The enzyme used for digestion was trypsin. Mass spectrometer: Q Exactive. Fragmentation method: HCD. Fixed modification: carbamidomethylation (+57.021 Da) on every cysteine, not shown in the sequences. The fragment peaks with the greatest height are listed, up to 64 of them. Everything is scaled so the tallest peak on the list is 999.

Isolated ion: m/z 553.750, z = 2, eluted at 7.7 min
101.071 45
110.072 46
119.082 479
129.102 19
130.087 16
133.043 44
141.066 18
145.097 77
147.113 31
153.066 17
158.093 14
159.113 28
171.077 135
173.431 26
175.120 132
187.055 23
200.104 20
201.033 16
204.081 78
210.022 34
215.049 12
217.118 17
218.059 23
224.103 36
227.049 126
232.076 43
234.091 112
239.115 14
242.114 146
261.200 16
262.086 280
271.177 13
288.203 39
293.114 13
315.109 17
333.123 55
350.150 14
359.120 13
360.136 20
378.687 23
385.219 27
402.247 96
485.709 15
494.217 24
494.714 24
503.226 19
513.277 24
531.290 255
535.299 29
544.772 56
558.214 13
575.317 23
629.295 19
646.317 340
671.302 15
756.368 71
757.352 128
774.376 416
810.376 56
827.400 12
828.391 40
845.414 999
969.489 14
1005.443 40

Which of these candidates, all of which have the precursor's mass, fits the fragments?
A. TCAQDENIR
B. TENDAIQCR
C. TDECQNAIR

A. Matched b and y ions: 11 for A, 3 for B and 4 for C.

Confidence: 0.99
Peak identities:
y(1): 175.120
y(2): 288.203
y(3): 402.247
y(4): 531.290
y(5): 646.317
y(6): 774.376
y(7): 845.414
y(8): 1005.443
y(8)++: 503.226
b(2): 262.086
b(3): 333.123
y(1)-NH3: 158.093
y(2)-NH3: 271.177
y(3)-NH3: 385.219
y(4)-H2O: 513.277
y(5)-NH3: 629.295
y(6)-H2O: 756.368
y(6)-NH3: 757.352
y(6)-H2O++: 378.687
y(7)-H2O: 827.400
y(7)-NH3: 828.391
y(8)-H2O++: 494.217
y(8)-NH3++: 494.714
b(3)-H2O: 315.109
a(2): 234.091
internal AQ: 200.104
internal CA-CO: 204.081
internal CA: 232.076
internal DEN: 359.120
internal CAQ: 360.136
Q immonium: 101.071
C(cam) immonium: 133.043